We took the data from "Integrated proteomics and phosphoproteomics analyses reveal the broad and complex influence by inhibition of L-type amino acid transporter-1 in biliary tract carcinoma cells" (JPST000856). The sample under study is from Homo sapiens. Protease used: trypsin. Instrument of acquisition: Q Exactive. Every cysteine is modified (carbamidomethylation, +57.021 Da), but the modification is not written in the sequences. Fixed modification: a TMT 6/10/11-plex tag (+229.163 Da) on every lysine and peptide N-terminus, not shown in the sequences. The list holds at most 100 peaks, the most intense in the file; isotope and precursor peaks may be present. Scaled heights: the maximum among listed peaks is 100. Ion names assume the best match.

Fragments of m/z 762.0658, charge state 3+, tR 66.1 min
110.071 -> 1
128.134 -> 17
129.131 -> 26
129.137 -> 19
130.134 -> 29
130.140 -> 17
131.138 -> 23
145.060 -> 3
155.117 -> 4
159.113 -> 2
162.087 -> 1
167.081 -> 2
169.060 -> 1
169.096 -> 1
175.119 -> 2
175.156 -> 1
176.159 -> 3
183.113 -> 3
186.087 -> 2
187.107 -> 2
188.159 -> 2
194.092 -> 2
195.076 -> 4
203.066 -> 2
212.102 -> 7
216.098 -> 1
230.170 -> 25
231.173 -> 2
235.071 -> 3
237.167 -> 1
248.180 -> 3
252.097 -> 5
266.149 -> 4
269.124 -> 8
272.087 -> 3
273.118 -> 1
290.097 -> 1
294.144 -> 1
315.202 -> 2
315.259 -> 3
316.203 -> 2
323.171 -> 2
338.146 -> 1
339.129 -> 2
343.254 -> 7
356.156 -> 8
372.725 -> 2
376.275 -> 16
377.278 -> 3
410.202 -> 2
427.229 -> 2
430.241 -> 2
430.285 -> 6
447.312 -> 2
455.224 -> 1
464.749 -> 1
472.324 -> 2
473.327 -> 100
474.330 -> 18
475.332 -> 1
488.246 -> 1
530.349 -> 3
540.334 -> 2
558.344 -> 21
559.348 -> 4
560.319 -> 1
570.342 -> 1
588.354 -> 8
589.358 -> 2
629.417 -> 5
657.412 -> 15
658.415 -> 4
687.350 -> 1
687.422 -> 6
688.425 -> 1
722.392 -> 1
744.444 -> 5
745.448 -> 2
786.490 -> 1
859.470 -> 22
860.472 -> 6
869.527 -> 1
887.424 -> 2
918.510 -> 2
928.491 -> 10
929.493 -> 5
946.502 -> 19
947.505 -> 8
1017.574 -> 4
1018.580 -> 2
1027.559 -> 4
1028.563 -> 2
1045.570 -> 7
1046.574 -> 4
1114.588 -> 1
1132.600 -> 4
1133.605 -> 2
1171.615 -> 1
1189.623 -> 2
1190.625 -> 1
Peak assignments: y1 = 376.275 | y2 = 473.327 | y2^2 = 237.167 | y3 = 588.354 | y4 = 687.422 | y5 = 786.490 | b1 = 343.254 | b2 = 430.285 | b3 = 558.344 | b4 = 657.412 | b5 = 744.444 | b6 = 859.470 | b7 = 946.502 | b8 = 1045.570 | b9 = 1132.600 | b10 = 1189.623 | y3-H2O = 570.342 | y6-H3PO4 = 869.527 | b3-H2O = 540.334 | b7-H2O = 928.491 | b8-H2O = 1027.559 | b9-H2O = 1114.588 | b10-H2O = 1171.615 | a1 = 315.259 | a3 = 530.349 | a4 = 629.417 | a7 = 918.510 | a8 = 1017.574 | internal SG = 145.060 | internal VS-CO = 159.113 | internal VS-H2O = 169.096 | internal GQ = 186.087 | internal VS = 187.107 | internal SD = 203.066 | internal SQ = 216.098 | internal SDS-H2O = 272.087 | internal SGQ = 273.118 | internal SDS = 290.097 | tag ion = 230.170 | reporter ion = 128.134 | reporter ion = 129.131 | reporter ion = 129.137 | reporter ion = 130.134 | reporter ion = 130.140 | reporter ion = 131.138 | tag ion+i = 231.173 | y1+i = 377.278 | y2+i = 474.330 | y2+2i = 475.332 | b3+i = 559.348 | y3+i = 589.358 | b4+i = 658.415 | y4+i = 688.425 | b5+i = 745.448 | b6+i = 860.472 | b7-H2O+i = 929.493 | b7+i = 947.505 | a8+i = 1018.580 | b8-H2O+i = 1028.563 | b8+i = 1046.574 | b9+i = 1133.605 | b10+i = 1190.625
Best match: LSQVSDSVSGQT[Phospho]VVDPK (prob. 98%)
Monoisotopic mass: 2283.1765 Da; Precursor error: -0.4 ppm; Matched intensity: 85%; Bond coverage: 15 of 16; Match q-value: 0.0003; From protein: Pre-mRNA-processing factor 6 (PRPF6, O94906); Residues: 255-271; Organism: Homo sapiens